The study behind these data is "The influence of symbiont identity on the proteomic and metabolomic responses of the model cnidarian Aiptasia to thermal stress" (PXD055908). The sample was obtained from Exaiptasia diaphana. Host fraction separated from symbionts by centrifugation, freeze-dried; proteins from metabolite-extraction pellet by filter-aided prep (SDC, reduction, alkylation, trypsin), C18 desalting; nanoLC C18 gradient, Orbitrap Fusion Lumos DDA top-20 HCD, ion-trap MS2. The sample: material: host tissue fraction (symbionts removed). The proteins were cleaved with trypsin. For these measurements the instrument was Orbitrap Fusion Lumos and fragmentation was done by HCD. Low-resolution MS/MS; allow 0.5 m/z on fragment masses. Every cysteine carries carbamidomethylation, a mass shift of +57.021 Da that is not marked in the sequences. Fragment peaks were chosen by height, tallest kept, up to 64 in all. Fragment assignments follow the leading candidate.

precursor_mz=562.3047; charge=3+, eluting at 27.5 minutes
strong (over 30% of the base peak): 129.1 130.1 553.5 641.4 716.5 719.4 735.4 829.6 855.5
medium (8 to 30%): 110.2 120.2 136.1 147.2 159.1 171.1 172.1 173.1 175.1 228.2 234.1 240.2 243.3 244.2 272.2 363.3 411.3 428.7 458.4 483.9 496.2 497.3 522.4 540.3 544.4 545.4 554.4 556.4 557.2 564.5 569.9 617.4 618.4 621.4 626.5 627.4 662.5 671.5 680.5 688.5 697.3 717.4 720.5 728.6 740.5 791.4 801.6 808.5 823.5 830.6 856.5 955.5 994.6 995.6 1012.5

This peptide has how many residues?
15 residues.

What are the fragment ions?
147.2 -> y1 | 363.3 -> y3 | 662.5 -> y6 | 719.4 -> y7 | 428.7 -> y8²⁺ | 617.4 -> b5 | 716.5 -> b6 | 829.6 -> b7 | 483.9 -> b8²⁺ | 569.9 -> b10²⁺ | 626.5 -> b11²⁺ | 240.2 -> b2-H2O | 129.1 -> a1 or y1-H2O | 556.4 -> parent-H2O³⁺ | 110.2 -> Imm-H | 136.1 -> Imm-Y | 717.4 -> b6 13C | 720.5 -> y7 13C | 830.6 -> b7 13C

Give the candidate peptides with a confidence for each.
RTVPYVLHGDLASEK
Chance of being right: 0.99

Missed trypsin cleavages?
Total missed: 1 (after R1).

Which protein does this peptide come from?
Metalloendopeptidase (A0A913X2K2), residues 106 to 120.

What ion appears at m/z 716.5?
Peak m/z 716.5 -> b6: the first 6 residues (RTVPYV), charge 1+.